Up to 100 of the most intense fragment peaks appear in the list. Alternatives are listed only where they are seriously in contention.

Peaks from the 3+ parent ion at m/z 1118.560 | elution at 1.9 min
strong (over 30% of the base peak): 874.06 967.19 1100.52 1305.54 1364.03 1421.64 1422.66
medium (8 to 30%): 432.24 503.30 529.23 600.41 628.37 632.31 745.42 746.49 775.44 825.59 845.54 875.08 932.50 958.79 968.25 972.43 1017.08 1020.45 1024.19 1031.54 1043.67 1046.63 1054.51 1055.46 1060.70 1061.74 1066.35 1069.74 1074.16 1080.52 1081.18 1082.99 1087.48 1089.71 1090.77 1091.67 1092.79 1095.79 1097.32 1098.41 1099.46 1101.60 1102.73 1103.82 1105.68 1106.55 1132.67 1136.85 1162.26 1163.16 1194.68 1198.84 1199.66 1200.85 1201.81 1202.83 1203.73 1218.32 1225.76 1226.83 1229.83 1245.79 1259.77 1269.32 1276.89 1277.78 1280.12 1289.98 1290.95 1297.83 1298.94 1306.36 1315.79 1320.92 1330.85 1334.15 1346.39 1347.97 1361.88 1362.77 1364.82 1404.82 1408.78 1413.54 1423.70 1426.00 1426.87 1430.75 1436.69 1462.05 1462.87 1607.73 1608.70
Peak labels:
967.19  y16++
1421.64  b12
874.06  y15++
1100.52  y9
1422.66  b12 13C
1305.54  b22++
1364.03  y22++
503.30  y4
1101.60  y9 13C
432.24  y3
1462.05  b25++
1199.66  y10
1162.26  y19++
632.31  y5
1607.73  b13
1080.52  y18++
745.42  y6
1413.54  y23++
1200.85  y10 13C
825.59  y14++
1361.88  b23++
1031.54  b9
628.37  b6
529.23  b5
775.44  b7 or y19+++
972.43  y8
Suggested sequence: (pyro)-QNVGM(ox)VFQQYNLWPHLTVVQNLIEAPC(cam)R (0.90)
Modifications: cyclisation to pyroglutamate on the N-terminus, oxidation on M5 and carbamidomethylation on C27; Formula: C151H229N41O42S2; Calculated monoisotopic mass: 3352.6485 Da; Bonds covered: 14 of 27; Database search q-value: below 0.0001; Measured neutral mass: 3352.658 Da; Residues whose order the peaks leave open: Q1-M5, F7-Q9, N11-L12, H15-V18, N21-L22, P26-R28

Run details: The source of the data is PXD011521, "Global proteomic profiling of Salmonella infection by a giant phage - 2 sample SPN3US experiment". The digest was prepared with trypsin. Acquisition was done on LTQ Orbitrap Velos. Expect fragment mass errors of up to 0.5 m/z.